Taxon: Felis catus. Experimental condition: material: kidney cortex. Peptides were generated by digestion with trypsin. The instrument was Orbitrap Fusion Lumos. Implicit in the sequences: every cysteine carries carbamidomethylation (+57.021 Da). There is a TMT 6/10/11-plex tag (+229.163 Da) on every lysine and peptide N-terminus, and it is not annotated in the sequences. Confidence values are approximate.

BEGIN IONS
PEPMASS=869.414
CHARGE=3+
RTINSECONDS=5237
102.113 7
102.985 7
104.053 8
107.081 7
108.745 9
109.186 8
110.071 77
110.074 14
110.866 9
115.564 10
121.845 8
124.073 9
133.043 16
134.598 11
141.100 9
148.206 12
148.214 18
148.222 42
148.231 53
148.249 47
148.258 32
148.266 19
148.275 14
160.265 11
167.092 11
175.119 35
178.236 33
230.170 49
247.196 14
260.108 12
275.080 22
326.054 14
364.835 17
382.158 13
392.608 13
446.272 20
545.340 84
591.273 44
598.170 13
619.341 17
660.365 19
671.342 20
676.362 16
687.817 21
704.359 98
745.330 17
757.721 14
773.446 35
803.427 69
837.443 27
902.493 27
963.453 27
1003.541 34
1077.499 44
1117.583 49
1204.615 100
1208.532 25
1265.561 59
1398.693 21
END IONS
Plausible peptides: {"NSCIVCNMGHSNTEIDVASLR": "99%"}
PTMs: only the fixed ones
Theoretical neutral mass: 2605.2250 Da
Cleavages seen: 16 of 20
From protein: S-adenosyl-L-homocysteine hydrolase NAD binding domain-containing protein (AHCYL2, A0ABI7WU73)
Residues: 369-389
Taxon: Felis catus
Measured neutral mass: 2605.220 Da
Identified fragments: 104.053 -> M immonium | 110.071 -> H immonium | 133.043 -> C(cam) immonium | 175.119 -> y1+ | 230.170 -> intact tag | 260.108 -> int. VC | 275.080 -> int. CN | 446.272 -> y4+ | 545.340 -> y5+ | 591.273 -> b3+ | 660.365 -> y6+ | 671.342 -> y12++ | 676.362 -> a4+ | 704.359 -> b4+ | 745.330 -> b11++ | 773.446 -> y7+ | 803.427 -> b5+ | 902.493 -> y8+ | 963.453 -> b6+ | 1003.541 -> y9+ | 1077.499 -> b7+ | 1117.583 -> y10+ | 1204.615 -> y11+ | 1208.532 -> b8+ | 1265.561 -> b9+ | 1398.693 -> y13+